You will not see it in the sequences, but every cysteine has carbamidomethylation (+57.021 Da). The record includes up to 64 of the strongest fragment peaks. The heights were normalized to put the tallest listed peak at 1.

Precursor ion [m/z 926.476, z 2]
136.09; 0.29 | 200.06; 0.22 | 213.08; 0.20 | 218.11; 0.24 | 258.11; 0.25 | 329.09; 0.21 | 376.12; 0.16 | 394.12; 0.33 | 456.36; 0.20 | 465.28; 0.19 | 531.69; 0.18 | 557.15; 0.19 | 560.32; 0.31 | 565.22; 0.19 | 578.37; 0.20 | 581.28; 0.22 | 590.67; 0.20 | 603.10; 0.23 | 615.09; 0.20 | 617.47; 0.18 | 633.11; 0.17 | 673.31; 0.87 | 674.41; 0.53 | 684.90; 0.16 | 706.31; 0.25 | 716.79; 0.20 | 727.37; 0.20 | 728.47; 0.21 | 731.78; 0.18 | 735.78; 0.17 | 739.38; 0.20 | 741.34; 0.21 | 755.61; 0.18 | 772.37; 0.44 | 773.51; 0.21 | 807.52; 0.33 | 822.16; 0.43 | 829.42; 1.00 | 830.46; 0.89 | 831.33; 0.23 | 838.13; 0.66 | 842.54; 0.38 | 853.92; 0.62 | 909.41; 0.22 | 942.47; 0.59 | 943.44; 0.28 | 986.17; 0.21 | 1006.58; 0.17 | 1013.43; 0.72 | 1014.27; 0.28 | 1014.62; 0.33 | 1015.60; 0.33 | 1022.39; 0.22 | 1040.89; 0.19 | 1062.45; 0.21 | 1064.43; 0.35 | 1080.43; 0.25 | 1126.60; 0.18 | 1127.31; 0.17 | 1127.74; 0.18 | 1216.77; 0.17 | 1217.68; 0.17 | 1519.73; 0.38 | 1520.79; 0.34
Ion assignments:
- y2+ +AK, 218.11
- y5+ +NLD, 560.32
- y6+ +I, 673.31
- y7+ +V, 772.37
- y10++ +DIE, 565.22
- b2+ +QA, 200.06
- b3+ +E, 329.09
- b10+, 1080.43
- b14+, 1519.73
- b10-H2O+, 1062.45
- b7-NH3+ or y13++, 706.31
- y7+ isotope, 773.51
- b14+ isotope, 1520.79
Hits:
* QAEIGHSDIEVINLDAK, very strong
Matched intensity: 22%
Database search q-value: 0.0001
Order not fixed by the main ion series: Q1-A2, I4-S7, D8-E10, N13-L14, A16-K17

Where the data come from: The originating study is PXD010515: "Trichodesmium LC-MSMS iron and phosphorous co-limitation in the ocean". The origin of the sample is Trichodesmium erythraeum IMS101. Sample details: strain: IMS101. Proteolysis: trypsin. The experiment used Orbitrap Fusion as its mass spectrometer. MS2 resolution: low (0.5 m/z tolerance).